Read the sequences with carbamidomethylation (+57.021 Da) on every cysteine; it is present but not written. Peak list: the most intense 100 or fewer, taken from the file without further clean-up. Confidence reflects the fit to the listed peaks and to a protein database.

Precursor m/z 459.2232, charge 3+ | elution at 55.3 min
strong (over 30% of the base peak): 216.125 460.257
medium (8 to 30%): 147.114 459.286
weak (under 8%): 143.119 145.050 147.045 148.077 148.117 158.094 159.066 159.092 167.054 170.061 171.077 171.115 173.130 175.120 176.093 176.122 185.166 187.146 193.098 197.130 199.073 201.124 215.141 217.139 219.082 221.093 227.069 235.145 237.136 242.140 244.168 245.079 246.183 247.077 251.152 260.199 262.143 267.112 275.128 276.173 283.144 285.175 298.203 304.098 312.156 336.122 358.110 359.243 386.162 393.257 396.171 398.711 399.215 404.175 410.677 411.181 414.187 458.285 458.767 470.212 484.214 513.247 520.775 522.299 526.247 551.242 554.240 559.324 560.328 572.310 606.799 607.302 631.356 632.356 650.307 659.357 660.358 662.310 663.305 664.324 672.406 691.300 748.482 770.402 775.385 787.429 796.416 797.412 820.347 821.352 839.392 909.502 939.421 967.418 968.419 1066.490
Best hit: YGDMLHHEFVK
Certainty: 0.99
Other possibilities: n/a
Chemical formula: C63H90N16O17S
Calculated mass: 1374.6391 Da
Source protein: Fibroinase (Q6T9Z7)
Location: 79-89
Taxon: Bombyx mori
Precursor neutral mass: 1374.648 Da
Residues whose order the peaks leave open: none
Peak labels: y1+ at 147.11, y1+ 13C at 148.12, a2+ at 193.10, y3++ at 197.13, b2+ at 221.09, y2+ at 246.18, b3+ at 336.12, y3+ at 393.26, y6++ at 398.71, y6++ 13C at 399.22, y8++ at 520.78, y4+ at 522.30, y10++ at 606.80, y10++ 13C at 607.30, y5+ at 659.36, y5+ 13C at 660.36, y6+ at 796.42, y6+ 13C at 797.41, y7+ at 909.50

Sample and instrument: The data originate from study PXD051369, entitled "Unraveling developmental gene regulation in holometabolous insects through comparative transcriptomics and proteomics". The sample comes from Bombyx mori. Recorded for this sample: material: whole animal; time: egg, freshly laid (white); stage: egg. Peptides were generated by digestion with trypsin. Acquired on Orbitrap Exploris 480 with HCD.